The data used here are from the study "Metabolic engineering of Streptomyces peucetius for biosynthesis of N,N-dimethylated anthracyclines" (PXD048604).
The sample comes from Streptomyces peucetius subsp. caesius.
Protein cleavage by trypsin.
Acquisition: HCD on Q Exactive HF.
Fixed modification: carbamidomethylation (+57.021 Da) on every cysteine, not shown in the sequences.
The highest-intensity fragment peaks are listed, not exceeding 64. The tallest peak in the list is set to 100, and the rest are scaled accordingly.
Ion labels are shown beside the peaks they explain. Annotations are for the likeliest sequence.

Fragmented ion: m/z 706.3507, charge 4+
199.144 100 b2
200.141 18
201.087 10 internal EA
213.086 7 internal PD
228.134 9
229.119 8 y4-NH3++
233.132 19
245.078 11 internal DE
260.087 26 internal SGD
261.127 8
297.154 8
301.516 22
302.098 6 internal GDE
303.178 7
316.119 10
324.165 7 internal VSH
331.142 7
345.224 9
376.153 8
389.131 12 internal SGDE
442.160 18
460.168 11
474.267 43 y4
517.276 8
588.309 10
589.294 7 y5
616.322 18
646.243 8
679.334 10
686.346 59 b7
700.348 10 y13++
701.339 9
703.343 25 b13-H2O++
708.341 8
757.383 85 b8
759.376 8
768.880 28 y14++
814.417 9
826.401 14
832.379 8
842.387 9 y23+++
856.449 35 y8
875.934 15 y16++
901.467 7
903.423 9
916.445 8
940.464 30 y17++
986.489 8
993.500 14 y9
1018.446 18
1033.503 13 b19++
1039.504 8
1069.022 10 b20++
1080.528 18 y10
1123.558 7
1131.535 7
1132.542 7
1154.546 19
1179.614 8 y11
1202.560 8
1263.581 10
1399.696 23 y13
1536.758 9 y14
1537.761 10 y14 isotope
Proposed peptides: {"VVVSGDEAWETIHGYVSHVAPDLADR": "99%"}
Modified residues: none
Formula: C125H188N34O41
Theoretical neutral mass: 2821.3671 Da
Error: +2.3 ppm
Cleavages seen: 16 of 25
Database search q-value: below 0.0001
From protein: Rne/Rng family ribonuclease (OGH68_11815, A0ABY6I5J3)
Location: 888-913
Organism: Streptomyces peucetius
Stretches of unproven order: S4-E7, T11-I12, G14-Y15, L23-R26